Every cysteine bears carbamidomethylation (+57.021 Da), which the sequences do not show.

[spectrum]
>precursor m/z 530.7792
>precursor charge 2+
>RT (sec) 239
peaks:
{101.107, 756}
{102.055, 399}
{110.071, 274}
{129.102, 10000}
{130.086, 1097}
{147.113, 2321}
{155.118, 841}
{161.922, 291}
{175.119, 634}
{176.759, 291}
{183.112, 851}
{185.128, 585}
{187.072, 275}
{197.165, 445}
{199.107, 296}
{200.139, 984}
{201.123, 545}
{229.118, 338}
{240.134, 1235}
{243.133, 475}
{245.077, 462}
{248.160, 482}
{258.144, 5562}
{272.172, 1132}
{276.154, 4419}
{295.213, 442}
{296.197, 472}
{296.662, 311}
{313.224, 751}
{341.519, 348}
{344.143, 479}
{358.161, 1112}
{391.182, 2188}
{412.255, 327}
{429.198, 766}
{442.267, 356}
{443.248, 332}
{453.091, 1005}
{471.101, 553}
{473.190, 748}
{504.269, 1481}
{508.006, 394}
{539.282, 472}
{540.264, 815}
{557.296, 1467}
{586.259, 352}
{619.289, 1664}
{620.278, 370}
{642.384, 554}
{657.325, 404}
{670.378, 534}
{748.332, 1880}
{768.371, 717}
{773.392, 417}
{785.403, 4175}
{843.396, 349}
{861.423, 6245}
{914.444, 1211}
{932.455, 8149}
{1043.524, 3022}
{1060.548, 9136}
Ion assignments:
- 101.11: a1
- 102.06: imm(E)
- 129.10: y1-H2O
- 130.09: y1-NH3
- 147.11: y1
- 183.11: b2-NH3
- 185.13: int. AL
- 200.14: b2
- 201.12: int. DI-CO
- 229.12: int. DI
- 243.13: int. LE
- 245.08: int. ED
- 258.14: y2-H2O
- 276.15: y2
- 295.21: b3-H2O
- 296.20: b3-NH3
- 313.22: b3
- 344.14: int. DID
- 358.16: int. LED
- 391.18: y3
- 429.20: int. ALED
- 442.27: b4
- 473.19: int. EDID
- 504.27: y4
- 539.28: b5-H2O
- 540.26: b5-NH3
- 557.30: b5
- 619.29: y5
- 642.38: a6
- 670.38: b6
- 748.33: y6
- 768.37: b7-NH3
- 785.40: b7
- 843.40: y7-H2O
- 861.42: y7
- 914.44: b8
- 932.46: y8
- 1060.55: precursor
Best hit: KALEDIDEK - firm, 99%
PTMs: none
Molecular formula: C45H77N11O18
Calculated mass: 1059.5448 Da
Precursor error: -0.9 ppm
Bonds covered: 8 of 8
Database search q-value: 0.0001
Order not fixed by the main ion series: none

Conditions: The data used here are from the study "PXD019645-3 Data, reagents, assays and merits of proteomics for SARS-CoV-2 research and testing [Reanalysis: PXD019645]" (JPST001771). Experimental condition: material: cells. Enzyme: trypsin. Which instrument? Orbitrap Fusion Lumos.